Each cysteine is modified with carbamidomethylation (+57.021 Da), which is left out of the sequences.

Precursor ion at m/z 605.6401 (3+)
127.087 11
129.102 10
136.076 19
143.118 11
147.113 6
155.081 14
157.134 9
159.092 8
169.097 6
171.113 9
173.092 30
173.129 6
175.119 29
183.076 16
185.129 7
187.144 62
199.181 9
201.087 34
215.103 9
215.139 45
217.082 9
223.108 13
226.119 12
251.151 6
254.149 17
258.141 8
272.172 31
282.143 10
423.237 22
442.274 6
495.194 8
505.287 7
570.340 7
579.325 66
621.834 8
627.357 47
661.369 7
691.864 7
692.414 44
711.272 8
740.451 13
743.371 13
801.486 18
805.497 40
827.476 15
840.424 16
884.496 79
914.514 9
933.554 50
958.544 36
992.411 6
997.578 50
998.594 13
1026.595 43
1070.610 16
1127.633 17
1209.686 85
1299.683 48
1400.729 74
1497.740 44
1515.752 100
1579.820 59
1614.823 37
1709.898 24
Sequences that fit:
  EAVDTGDGHQLLGVFTR, probability 99%
Elemental formula: C78H123N23O27 | Theoretical neutral mass: 1813.8959 Da | Precursor error: +1.4 ppm | Intensity explained: 46% | Bond coverage: 13 of 16 | Measured neutral mass: 1813.898 Da | Order taken from the database: E1-A2, G13-V14, F15-T16
Interpreted peaks: 143.118 is int AV-CO, 171.113 is int AV, 173.092 is a2, 175.119 is y1, 183.076 is b2-H2O, 201.087 is b2, 215.103 is int VD, 217.082 is int DT, 282.143 is b3-H2O, 423.237 is y3, 579.325 is y5, 621.834 is y11++, 691.864 is y13-H2O++, 692.414 is y6, 805.497 is y7, 933.554 is y8, 992.411 is b10-H2O, 1070.610 is y9, 1127.633 is y10, 1299.683 is y12, 1400.729 is y13, 1497.740 is y14-H2O, 1515.752 is y14, 1614.823 is y15

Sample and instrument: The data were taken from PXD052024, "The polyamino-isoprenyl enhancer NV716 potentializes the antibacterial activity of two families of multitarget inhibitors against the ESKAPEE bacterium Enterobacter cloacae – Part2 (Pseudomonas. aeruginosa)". The sample originates from Pseudomonas aeruginosa BWHPSA046. Recorded for this sample: strain: PAO1; material: total cell lysate; extract: streptavidin enrichment of desthiobiotin-clicked proteins. Digestion: trypsin. For these measurements the instrument was Q Exactive Plus. Peaks come from MaxQuant's processed lists, in which most multiply charged fragments are given as 1+.